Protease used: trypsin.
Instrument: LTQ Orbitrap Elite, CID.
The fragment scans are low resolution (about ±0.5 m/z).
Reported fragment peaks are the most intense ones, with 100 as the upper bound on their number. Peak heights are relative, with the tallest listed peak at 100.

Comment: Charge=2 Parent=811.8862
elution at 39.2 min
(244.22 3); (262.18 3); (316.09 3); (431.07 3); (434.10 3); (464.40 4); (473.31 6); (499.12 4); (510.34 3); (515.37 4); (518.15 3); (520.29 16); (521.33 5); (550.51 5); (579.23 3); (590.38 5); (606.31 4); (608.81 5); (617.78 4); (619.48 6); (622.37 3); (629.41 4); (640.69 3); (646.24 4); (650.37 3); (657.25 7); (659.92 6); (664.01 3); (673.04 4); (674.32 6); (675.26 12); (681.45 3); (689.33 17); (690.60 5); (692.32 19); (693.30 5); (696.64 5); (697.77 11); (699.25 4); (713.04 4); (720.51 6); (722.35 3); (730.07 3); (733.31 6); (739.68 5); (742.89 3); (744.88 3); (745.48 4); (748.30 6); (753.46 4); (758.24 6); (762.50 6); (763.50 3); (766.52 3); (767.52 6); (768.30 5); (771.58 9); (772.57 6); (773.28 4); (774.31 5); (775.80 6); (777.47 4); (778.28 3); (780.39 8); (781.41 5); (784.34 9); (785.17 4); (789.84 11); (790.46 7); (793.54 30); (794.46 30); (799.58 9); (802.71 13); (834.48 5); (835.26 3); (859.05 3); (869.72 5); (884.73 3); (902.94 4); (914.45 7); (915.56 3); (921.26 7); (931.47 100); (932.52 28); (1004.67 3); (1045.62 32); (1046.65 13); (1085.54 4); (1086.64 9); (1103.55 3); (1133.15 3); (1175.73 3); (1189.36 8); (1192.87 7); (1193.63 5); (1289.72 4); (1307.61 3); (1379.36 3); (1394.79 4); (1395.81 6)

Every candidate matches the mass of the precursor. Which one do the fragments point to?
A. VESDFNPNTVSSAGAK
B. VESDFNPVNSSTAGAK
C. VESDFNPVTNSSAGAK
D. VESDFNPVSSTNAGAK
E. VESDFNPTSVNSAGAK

Which one? A, VESDFNPNTVSSAGAK.

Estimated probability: 99%
Peak assignments: b3 (316.09); y6 (520.29); y6 isotope (521.33); y7 (619.48); b6-H2O (674.32); b6-NH3 (675.26); b6 (692.32); b6 isotope (693.30); y14++ (697.77); y8 (720.51); b7-H2O (771.58); prec-H2O++ (802.71); y9 (834.48); y10 (931.47); y10 isotope (932.52); y11 (1045.62); y11 isotope (1046.65); b10-H2O (1085.54); b10-NH3 (1086.64); b10 (1103.55); y13-H2O (1289.72); y13 (1307.61); y14 (1394.79)